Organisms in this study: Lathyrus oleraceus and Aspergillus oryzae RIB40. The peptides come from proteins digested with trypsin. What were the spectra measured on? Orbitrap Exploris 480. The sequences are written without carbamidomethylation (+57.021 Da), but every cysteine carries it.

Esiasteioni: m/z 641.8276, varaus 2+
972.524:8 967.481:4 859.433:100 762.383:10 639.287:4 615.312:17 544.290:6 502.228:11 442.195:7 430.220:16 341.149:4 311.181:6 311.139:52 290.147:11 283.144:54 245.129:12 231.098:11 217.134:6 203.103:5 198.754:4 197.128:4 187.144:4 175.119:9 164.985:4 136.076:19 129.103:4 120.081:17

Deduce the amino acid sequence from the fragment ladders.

Since the precursor at m/z 641.8276 has charge 2+, its neutral mass is 1281.641 Da.

Here is the y series, read from the C-terminus and starting from water plus a proton (19.018):
y1 175.119: +156.101 = R
y2 290.147: +115.028 = D
y4 502.228: +212.081 = possibly D + P
y5 615.312: +113.084 = L/I
y6 762.383: +147.071 = F
y7 859.433: +97.050 = P
y8 972.524: +113.091 = L/I
End of the y ladder to MH+: 310.12 = possibly F + Y

Together the steps give [gap 310.12]LPFL[gap 212.081]DR, with each open stretch written as its mass. Each L may be isoleucine.

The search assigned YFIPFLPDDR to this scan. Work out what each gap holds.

310.12 Da is YF, whose residues add up to 310.132.
212.081 Da is PD, whose residues add up to 212.080.
Its calculated mass is 1281.639 Da, and the precursor gives 1281.641.

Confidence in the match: 0.99
Peak assignments:
Imm-F 120.08
Imm-Y 136.08
y1 175.12
int(PF-CO) 217.13
int(PF) 245.13
a2 283.14
y2 290.15
b2 311.14
y7(2+) 430.22
y4 502.23
y5 615.31
y6 762.38
y7 859.43
y8 972.52